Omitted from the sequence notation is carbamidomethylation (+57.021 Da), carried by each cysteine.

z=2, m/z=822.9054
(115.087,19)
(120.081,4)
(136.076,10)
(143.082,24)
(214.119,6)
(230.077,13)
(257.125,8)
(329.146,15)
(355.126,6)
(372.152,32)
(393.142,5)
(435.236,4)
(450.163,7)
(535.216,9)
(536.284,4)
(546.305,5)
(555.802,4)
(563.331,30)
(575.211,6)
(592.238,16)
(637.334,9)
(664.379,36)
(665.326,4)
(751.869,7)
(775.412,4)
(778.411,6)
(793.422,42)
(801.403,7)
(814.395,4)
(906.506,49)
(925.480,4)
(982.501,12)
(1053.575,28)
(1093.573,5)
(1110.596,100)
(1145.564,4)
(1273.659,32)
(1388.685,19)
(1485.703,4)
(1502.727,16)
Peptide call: [Acetyl]-VN[Deamidated]DYGFLETPYRK (0.50) / [Acetyl]-VNDYGFLETPYRK with an M+1 precursor (0.35)
Either deamidation, or the instrument picked a heavier isotope.
Precursor neutral mass: 1643.796 Da
Peak labels (best match): 120.081 [imm(F)], 136.076 [imm(Y)], 546.305 [y4-NH3], 555.802 [y9(2+)], 563.331 [y4], 637.334 [y10(2+)], 664.379 [y5], 775.412 [y6-H2O], 793.422 [y6], 814.395 [p-NH3(2+)], 906.506 [y7], 1053.575 [y8], 1093.573 [y9-NH3], 1110.596 [y9], 1273.659 [y10], 1388.685 [y11], 1485.703 [y12-H2O]

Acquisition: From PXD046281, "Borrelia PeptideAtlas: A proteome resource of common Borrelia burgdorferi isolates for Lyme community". Species: Borreliella burgdorferi. Recorded for this sample: run type: fraction series; strain: B31-5A4; extract: total proteome, high pH reversed-phase fractionation; fraction: fraction 2.